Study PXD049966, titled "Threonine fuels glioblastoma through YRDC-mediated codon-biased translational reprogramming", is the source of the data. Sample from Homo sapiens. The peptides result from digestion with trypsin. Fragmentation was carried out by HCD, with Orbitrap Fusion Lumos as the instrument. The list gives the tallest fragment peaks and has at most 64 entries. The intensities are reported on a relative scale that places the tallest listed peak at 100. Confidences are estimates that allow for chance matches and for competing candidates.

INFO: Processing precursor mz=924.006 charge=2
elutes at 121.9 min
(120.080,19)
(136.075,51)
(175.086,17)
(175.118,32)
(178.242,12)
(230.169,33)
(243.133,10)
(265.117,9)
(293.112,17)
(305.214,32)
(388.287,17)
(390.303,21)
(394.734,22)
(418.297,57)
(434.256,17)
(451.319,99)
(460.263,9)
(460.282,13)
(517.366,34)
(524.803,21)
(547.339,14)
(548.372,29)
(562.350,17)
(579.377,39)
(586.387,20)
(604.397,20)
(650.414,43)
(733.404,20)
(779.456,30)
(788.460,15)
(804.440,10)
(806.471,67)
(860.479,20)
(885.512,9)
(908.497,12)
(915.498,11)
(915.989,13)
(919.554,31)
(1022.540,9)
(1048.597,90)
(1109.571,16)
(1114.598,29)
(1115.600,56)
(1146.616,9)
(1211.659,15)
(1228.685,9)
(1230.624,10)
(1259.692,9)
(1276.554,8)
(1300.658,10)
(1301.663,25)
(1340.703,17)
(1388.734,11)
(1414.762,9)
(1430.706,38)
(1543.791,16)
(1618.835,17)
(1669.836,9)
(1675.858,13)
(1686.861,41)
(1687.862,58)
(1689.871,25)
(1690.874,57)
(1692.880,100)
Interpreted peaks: y1 (175.118); y3 (460.263); y9 (1114.598); y11 (1300.658); b1 (418.297); b2 (547.339); b4 (733.404); b5 (804.440); a1 (390.303); cleaved tag (305.214)
Leading candidate: [TMTpro]-LEADANQVLEWVR
Certainty: 90%
Calculated monoisotopic mass: 1845.9910 Da; Intensity explained: 14%; Cleavages seen: 6 of 12; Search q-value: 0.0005; Protein: Carbohydrate sulfotransferase 14 (CHST14, Q8NCH0); Residues: 302-314; Species: Homo sapiens; Observed mass: 1845.997 Da; Order not shown by the fragments: A3-D4, N6-E10, W11-V12